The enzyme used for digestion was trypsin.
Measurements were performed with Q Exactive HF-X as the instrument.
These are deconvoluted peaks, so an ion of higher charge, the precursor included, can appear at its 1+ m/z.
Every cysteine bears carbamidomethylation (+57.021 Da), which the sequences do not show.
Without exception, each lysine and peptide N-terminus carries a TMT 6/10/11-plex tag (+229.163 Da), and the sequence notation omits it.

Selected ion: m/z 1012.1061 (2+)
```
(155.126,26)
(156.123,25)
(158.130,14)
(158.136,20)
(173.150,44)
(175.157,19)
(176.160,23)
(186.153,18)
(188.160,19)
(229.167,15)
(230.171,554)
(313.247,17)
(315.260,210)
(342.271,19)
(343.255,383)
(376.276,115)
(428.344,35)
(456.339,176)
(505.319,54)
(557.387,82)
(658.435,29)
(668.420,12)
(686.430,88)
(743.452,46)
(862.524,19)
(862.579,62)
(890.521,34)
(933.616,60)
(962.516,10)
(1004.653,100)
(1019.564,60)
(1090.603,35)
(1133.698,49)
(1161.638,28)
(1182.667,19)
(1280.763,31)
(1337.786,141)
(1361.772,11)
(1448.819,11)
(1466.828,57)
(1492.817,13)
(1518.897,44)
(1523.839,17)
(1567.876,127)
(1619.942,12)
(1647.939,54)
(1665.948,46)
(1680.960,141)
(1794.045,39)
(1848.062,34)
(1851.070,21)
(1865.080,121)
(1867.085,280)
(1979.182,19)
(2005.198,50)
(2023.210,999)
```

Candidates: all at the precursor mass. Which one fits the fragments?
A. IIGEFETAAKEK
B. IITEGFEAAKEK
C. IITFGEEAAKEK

Best fit: B

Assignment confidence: 0.99
Peak assignments: 2023.210 -> prec; 230.171 -> intact tag; 343.255 -> b1; 315.260 -> a1; 456.339 -> b2; 1337.786 -> y8; 1680.960 -> y11; 1567.876 -> y10; 376.276 -> y1; 1004.653 -> y5; 686.430 -> b4; 557.387 -> b3; 862.579 -> y3; 1019.564 -> b7; 933.616 -> y4; 1466.828 -> y9; 505.319 -> y2; 1647.939 -> b11; 1133.698 -> y6; 743.452 -> b5; 1518.897 -> b10; 1090.603 -> b8; 428.344 -> a2; 890.521 -> b6; 1280.763 -> y7; 658.435 -> a4; 1161.638 -> b9; 862.524 -> a6; 1619.942 -> a11; 668.420 -> b4-H2O; 1448.819 -> y9-H2O